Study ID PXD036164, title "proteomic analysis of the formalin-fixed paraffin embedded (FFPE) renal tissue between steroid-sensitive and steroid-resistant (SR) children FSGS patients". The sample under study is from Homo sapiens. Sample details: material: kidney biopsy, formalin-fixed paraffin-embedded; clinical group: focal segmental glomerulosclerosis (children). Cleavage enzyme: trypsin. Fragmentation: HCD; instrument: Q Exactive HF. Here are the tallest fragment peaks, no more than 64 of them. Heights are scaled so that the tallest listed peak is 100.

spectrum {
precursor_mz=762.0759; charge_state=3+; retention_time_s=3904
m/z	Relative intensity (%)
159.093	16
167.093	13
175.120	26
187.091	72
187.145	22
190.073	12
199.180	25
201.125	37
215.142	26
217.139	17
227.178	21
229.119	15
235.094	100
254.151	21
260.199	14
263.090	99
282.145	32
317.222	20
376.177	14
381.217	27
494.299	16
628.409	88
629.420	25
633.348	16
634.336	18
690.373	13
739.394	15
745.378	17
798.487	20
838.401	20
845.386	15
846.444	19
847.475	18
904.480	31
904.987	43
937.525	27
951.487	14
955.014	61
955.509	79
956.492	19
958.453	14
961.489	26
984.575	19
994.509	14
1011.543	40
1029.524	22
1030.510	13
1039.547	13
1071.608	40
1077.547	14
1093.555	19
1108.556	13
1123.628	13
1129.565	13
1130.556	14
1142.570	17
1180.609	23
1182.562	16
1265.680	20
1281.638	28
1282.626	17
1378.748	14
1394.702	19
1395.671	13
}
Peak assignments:
immonium W	159.093
a_2	235.094
y_2	260.199
b_2	263.090
y_3	317.222
b_3	376.177
y_6	628.409
y_11(2+)	633.348
y_16(2+)	904.480
y_16(2+) iso1	904.987
y_17(2+)	955.014
y_17(2+) iso1	955.509
y_9	984.575
y_18(2+)	1011.543
y_10	1071.608
y_11	1265.680
Rank 1: MMITSQDVLH[Carbamidomethyl]SWAVPTLGLK
P(correct): 40%
Neutral mass: 2283.206 Da